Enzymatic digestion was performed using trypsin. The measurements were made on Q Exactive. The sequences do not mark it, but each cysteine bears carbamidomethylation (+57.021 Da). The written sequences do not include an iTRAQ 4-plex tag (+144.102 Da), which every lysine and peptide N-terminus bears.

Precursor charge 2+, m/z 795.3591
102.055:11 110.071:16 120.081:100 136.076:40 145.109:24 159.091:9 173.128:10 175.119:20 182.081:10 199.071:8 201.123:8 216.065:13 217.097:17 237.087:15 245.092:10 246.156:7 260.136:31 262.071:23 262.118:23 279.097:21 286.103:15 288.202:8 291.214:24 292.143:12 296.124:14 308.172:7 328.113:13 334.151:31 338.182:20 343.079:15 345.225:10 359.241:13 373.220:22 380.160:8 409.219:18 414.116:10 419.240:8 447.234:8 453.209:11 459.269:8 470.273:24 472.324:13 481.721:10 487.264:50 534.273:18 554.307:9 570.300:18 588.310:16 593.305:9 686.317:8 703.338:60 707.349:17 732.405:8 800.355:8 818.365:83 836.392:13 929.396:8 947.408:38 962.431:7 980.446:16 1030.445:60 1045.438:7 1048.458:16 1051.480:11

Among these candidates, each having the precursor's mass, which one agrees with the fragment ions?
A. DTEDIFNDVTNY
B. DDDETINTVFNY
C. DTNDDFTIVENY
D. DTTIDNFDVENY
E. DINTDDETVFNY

The peptide is DINTDDETVFNY (E).

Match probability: 99%
Matched peaks: 102.055 -> imm. E; 120.081 -> imm. F; 136.076 -> imm. Y; 145.109 -> intact tag; 173.128 -> int(TV-CO); 182.081 -> y1; 201.123 -> int(TV); 260.136 -> b1; 262.118 -> int(FN); 279.097 -> y2-NH3; 296.124 -> y2; 345.225 -> a2; 373.220 -> b2; 459.269 -> a3; 487.264 -> b3; 570.300 -> b4-H2O; 588.310 -> b4; 686.317 -> b5-NH3; 703.338 -> b5; 800.355 -> b6-H2O; 818.365 -> b6; 929.396 -> b7-H2O; 947.408 -> b7; 1030.445 -> b8-H2O; 1048.458 -> b8